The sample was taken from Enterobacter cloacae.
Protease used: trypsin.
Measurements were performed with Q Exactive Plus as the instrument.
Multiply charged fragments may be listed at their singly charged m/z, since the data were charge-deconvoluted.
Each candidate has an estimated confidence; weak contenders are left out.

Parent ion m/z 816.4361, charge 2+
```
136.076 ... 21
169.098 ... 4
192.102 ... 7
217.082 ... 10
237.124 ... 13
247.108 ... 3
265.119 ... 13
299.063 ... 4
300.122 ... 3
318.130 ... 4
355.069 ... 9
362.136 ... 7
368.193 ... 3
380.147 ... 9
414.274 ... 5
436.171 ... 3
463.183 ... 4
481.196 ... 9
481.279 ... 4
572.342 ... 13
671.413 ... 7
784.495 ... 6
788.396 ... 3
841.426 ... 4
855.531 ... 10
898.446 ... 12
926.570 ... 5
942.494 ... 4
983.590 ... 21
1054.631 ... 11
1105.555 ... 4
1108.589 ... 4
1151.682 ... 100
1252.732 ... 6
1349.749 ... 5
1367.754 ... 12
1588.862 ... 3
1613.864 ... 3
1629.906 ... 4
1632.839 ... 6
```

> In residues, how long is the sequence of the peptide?
It contains 17 residues.

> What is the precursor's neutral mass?
Applying (m/z − 1.00728) × 2 yields 1630.858 Da.

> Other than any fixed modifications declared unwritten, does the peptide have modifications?
No, none to report.

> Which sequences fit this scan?
YTDTPAGAALVSAGPKL, probability 99%

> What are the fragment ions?
m/z 1151.682: y13
m/z 983.590: y11
m/z 136.076: immonium Y
m/z 237.124: a2
m/z 265.119: b2
m/z 572.342: y6
m/z 1367.754: y15
m/z 1054.631: y12
m/z 217.082: internal TD
m/z 855.531: y9
m/z 481.196: b4
m/z 380.147: b3
m/z 671.413: y7
m/z 362.136: b3-H2O
m/z 784.495: y8
m/z 1252.732: y14
m/z 926.570: y10
m/z 414.274: y4
m/z 1349.749: y15-H2O
m/z 481.279: internal PAGAAL
m/z 318.130: internal TDT
m/z 463.183: b4-H2O
m/z 169.098: internal PA
m/z 247.108: b2-H2O
m/z 368.193: internal PAGAA
m/z 300.122: internal TDT-H2O

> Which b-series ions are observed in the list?
b2, b3 and b4.